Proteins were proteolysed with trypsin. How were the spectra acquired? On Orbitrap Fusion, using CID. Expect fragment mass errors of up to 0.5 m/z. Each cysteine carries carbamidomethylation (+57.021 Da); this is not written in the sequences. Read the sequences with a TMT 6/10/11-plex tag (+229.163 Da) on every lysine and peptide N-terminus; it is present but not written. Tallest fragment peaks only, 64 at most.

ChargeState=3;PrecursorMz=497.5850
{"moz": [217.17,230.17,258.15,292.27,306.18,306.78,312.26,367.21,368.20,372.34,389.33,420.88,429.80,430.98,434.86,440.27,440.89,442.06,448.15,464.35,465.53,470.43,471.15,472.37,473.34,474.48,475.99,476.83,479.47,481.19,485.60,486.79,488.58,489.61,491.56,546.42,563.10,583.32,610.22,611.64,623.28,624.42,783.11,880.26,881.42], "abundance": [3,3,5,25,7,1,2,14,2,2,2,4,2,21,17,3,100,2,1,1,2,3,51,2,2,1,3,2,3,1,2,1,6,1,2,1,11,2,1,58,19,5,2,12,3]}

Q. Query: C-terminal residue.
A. Arginine, symbol R.

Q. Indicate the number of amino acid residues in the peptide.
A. Residues: 10.

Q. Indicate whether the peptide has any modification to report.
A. No modification to report.

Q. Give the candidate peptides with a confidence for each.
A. {"HPFPCPTSYR": "98%"}

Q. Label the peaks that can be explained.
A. 623.28 y5, 880.26 y7 +PC, 440.89 y7^2, 563.10 y9^2 +PF, 367.21 b1 +H, 611.64 b3 +PF, 306.18 b3^2, 434.86 b5^2 +PC, 368.20 b1 isotope, 624.42 y5 isotope, 881.42 y7 isotope